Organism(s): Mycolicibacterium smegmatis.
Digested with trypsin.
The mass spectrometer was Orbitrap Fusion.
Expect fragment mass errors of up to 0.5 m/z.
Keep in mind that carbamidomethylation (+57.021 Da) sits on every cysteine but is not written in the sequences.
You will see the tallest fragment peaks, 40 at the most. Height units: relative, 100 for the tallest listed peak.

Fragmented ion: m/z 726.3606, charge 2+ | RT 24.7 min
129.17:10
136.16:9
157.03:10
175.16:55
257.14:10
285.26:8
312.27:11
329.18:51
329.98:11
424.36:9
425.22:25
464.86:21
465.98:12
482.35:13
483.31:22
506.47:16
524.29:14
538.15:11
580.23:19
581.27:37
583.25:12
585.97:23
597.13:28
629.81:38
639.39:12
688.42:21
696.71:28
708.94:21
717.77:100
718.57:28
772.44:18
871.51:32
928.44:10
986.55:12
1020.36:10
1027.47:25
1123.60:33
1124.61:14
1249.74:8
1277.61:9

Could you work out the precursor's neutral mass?
Multiplying (m/z − 1.00728) by 2 gives a neutral mass of 1450.707 Da.

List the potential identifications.
RGDHDVAFEHLR
Confidence: very high
Close rivals: none close

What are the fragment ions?
  129.17 a1
  175.16 y1
  312.27 b3-NH3
  329.18 b3
  425.22 y3
  581.27 b5
  639.39 b11²⁺ or y11-H2O²⁺
  717.77 precursor-H2O²⁺
  772.44 y6
  871.51 y7
  986.55 y8
  1027.47 b9
  1123.60 y9
  1124.61 y9+i
  1277.61 b11

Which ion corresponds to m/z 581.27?
The m/z 581.27 peak is b5, meaning the first 5 residues (RGDHD), charge 1+.

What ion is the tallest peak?
m/z 717.77 is precursor-H2O²⁺: the whole peptide after loss of water.